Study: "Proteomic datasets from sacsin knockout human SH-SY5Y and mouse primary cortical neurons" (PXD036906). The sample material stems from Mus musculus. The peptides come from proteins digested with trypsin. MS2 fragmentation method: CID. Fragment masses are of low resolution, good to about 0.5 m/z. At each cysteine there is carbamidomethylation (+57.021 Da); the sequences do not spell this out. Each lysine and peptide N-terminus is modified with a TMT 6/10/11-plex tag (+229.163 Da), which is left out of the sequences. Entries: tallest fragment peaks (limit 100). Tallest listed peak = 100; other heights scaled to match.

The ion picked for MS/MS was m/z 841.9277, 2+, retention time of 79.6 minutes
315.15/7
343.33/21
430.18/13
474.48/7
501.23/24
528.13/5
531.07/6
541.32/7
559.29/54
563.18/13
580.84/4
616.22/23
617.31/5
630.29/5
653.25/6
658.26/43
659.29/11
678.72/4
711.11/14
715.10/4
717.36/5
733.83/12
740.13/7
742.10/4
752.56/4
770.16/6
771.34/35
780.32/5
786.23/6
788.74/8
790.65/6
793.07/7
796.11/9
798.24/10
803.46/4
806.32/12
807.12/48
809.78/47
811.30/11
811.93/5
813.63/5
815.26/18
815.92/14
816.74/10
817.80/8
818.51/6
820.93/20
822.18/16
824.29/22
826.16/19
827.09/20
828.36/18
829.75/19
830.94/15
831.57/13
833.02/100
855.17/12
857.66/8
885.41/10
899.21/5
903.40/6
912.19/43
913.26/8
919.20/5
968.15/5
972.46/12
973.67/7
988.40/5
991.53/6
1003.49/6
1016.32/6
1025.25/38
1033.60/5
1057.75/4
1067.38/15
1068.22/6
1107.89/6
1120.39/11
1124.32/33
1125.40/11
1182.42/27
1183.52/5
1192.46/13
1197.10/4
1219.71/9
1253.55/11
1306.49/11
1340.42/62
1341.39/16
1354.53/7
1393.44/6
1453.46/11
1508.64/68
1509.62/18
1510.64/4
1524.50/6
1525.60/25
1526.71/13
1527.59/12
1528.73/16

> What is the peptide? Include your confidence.
ISEVLGGSGYNSDR
Assignment confidence: confident

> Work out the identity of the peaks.
m/z 711.11: y6
m/z 798.24: y7
m/z 855.17: y8
m/z 912.19: y9
m/z 1025.25: y10
m/z 1124.32: y11
m/z 1253.55: y12
m/z 1340.42: y13
m/z 343.33: b1
m/z 430.18: b2
m/z 559.29: b3
m/z 658.26: b4
m/z 771.34: b5
m/z 828.36: b6
m/z 885.41: b7
m/z 972.46: b8
m/z 1192.46: b10
m/z 1306.49: b11
m/z 1393.44: b12
m/z 1508.64: b13
m/z 780.32: y7-H2O
m/z 541.32: b3-H2O
m/z 315.15: a1
m/z 531.07: a3
m/z 630.29: a4
m/z 833.02: p-H2O++
m/z 659.29: b4 isotope
m/z 913.26: y9 isotope
m/z 1125.40: y11 isotope
m/z 1341.39: y13 isotope
m/z 1509.62: b13 isotope

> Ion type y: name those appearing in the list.
y6, y7, y8, y9, y10, y11, y12 and y13.

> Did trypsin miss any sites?
None were missed.

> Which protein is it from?
Protein EFR3 homolog B (Efr3b, Q6ZQ18), residues 660 to 673.